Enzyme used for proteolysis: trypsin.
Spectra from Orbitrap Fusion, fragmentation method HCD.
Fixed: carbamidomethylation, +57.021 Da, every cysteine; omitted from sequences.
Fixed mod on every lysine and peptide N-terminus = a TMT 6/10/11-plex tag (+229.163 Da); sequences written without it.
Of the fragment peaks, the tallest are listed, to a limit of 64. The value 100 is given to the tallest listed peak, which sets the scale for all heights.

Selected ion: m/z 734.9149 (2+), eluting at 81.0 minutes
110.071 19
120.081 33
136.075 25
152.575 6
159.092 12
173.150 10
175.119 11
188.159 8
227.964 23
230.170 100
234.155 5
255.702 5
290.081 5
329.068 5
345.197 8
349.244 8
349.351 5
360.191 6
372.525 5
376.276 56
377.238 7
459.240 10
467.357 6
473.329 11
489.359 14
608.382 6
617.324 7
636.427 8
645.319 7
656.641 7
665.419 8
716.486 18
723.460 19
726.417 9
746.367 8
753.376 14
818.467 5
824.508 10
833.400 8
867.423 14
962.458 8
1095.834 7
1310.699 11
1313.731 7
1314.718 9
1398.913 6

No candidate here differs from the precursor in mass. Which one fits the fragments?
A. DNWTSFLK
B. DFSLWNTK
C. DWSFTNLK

A (DNWTSFLK). Ion matches (b and y): 10 for A, 2 for B and 3 for C.

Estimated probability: 99%
Assignments:
120.08,imm. F
159.09,imm. W
230.17,whole tag
345.20,b1
376.28,y1
459.24,b2
489.36,y2
617.32,a3
636.43,y3
645.32,b3
723.46,y4
746.37,b4
824.51,y5
833.40,b5
962.46,b6-H2O